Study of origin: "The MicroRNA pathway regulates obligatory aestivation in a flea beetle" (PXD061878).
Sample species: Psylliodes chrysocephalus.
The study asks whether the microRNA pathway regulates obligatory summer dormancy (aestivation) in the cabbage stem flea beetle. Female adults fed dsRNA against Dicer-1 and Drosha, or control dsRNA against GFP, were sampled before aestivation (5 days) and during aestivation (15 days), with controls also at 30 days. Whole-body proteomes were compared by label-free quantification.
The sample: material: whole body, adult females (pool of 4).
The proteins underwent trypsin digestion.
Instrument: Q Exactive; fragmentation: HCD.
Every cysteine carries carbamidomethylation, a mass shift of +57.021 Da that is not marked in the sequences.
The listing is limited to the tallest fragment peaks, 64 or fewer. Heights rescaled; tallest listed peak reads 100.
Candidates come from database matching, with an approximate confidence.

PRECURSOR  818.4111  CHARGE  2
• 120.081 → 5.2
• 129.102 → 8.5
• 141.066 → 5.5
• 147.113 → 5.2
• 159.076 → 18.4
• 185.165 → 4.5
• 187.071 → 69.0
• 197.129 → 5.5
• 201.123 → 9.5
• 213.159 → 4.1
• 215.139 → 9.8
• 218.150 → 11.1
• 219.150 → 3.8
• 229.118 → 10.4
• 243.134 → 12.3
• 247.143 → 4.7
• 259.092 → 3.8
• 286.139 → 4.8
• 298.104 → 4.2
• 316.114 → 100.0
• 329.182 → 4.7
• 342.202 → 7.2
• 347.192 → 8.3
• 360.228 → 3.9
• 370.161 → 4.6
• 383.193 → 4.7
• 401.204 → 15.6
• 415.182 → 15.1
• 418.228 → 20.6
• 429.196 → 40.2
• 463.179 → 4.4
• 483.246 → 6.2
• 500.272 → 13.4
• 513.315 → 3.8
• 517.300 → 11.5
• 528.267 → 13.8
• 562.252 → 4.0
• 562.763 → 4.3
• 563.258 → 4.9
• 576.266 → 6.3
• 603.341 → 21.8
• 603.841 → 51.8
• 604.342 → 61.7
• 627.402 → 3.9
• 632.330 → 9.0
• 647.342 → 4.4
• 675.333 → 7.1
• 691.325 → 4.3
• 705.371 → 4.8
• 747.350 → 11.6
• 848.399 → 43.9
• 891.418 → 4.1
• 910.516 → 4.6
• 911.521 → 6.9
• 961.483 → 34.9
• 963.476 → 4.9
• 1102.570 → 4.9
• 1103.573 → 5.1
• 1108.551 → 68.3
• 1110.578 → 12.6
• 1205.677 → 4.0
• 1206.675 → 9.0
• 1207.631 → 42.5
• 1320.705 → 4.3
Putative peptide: GEEIVFITDDVAEAK - 0.99
Molecular formula: C72H114N16O27
Theoretical neutral mass: 1634.8039 Da
Matched intensity: 72%
Bond coverage: 13 of 14
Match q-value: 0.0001
Protein's organism: Psylliodes chrysocephalus
Neutral mass: 1634.808 Da
Residues the ladder does not order: G1-E2
Ions assigned: imm. F = 120.081; y1-H2O = 129.102; y1 = 147.113; a2 = 159.076; internal-IV-CO = 185.165; b2 = 187.071; internal-IT-H2O = 197.129; y2-NH3 = 201.123; internal-IV = 213.159; internal-IT = 215.139; y2 = 218.150; internal-VF-CO = 219.150; internal-EI = 243.134; internal-VF = 247.143; internal-EE = 259.092; internal-DVA = 286.139; b3-H2O = 298.104; b3 = 316.114; y3-H2O = 329.182; internal-EIV = 342.202; y3 = 347.192; internal-IVF = 360.228; y4-NH3 = 401.204; internal-DVAE = 415.182; y4 = 418.228; b4 = 429.196; y5-NH3 = 500.272; y5 = 517.300; b5 = 528.267; y6 = 632.330; a6 = 647.342; b6 = 675.333; y7 = 747.350; y8 = 848.399; y9 = 961.483; y10 = 1108.551; y11 = 1207.631; y12 = 1320.705